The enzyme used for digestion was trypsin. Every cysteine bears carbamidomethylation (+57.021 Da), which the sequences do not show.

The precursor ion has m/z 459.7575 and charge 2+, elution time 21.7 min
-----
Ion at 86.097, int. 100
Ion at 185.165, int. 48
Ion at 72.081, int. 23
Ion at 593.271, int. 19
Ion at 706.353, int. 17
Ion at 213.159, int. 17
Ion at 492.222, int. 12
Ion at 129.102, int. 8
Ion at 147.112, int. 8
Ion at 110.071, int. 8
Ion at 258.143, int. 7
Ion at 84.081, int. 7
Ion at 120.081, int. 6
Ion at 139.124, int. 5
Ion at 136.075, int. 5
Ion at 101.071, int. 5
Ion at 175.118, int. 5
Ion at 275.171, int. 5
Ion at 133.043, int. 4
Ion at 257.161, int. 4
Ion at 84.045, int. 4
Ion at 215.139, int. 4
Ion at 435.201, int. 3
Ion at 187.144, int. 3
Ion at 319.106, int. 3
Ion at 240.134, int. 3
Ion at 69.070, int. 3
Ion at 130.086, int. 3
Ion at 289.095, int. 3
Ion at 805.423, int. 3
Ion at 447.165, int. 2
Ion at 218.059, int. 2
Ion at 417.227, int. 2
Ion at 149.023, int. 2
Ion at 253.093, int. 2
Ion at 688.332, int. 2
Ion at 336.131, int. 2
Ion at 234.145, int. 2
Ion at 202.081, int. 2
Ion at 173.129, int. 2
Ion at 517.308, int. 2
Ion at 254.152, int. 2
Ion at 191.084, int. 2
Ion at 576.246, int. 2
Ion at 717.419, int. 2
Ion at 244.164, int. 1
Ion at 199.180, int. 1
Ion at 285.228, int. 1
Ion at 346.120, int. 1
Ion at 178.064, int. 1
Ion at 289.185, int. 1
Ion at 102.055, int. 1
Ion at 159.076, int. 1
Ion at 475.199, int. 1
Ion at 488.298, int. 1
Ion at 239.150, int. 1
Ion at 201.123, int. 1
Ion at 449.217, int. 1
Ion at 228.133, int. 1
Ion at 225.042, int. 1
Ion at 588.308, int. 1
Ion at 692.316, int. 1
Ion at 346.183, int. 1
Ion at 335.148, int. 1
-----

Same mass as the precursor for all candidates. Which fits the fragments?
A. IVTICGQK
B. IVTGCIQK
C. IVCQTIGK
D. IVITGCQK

Answer D: IVITGCQK.

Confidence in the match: 0.99
Interpreted peaks: {"V immonium": 72.08, "Q-NH3 immonium": 84.05, "K-NH3 immonium": 84.08, "L/I immonium": 86.10, "Q immonium": 101.07, "y1-H2O": 129.10, "y1-NH3": 130.09, "C(cam) immonium": 133.04, "y1": 147.11, "int TG": 159.08, "a2": 185.17, "int IT-CO": 187.14, "b2": 213.16, "int IT": 215.14, "int GC": 218.06, "y2-H2O": 257.16, "y2-NH3": 258.14, "y2": 275.17, "int CQ": 289.10, "int TGC": 319.11, "int GCQ": 346.12, "y3": 435.20, "int TGCQ": 447.17, "y4-NH3": 475.20, "y4": 492.22, "y5-NH3": 576.25, "y5": 593.27, "y6": 706.35, "y7": 805.42}